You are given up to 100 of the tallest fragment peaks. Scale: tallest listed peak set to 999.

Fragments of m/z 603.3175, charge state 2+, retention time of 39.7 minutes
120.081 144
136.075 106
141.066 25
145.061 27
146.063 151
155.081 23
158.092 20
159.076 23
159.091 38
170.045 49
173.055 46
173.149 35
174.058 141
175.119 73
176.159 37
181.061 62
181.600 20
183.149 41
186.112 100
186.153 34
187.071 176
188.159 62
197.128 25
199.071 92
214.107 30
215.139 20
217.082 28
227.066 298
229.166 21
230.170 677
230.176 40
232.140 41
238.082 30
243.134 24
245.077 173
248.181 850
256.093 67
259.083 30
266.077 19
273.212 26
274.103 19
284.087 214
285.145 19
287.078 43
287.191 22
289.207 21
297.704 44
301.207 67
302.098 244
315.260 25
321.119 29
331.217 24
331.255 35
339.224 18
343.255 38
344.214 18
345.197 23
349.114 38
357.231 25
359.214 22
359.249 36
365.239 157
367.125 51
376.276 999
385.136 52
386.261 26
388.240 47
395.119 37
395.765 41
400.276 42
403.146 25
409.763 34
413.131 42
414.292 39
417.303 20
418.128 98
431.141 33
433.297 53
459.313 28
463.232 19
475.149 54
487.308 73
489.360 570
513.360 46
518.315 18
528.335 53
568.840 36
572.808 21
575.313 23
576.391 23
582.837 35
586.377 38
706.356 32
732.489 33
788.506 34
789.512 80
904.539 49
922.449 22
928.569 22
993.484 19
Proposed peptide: [+42.0106]-MEDGELIK[+229.1629] (95%)
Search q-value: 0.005 | Taxon: Rattus norvegicus | Neutral mass: 1204.620 Da | Order not fixed by the main ion series: E2-D3, E5-L6
Marked peaks:
y1	376.276
whole tag	230.170
y2	489.360
internal EDG	302.098
internal EDG-H2O	284.087
a1	146.063
b1	174.058
b3	418.128
b4	475.149
y1-NH3	359.249
y5	788.506
internal EDGE	431.141

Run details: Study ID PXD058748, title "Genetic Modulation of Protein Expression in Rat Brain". The analysed material came from Rattus norvegicus. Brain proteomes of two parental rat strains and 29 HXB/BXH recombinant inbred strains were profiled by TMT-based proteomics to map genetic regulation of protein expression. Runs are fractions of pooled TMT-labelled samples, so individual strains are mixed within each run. Recorded for this sample: material: whole brain. Proteolytic enzyme: trypsin. Acquisition details: instrument Orbitrap Fusion, fragmentation HCD.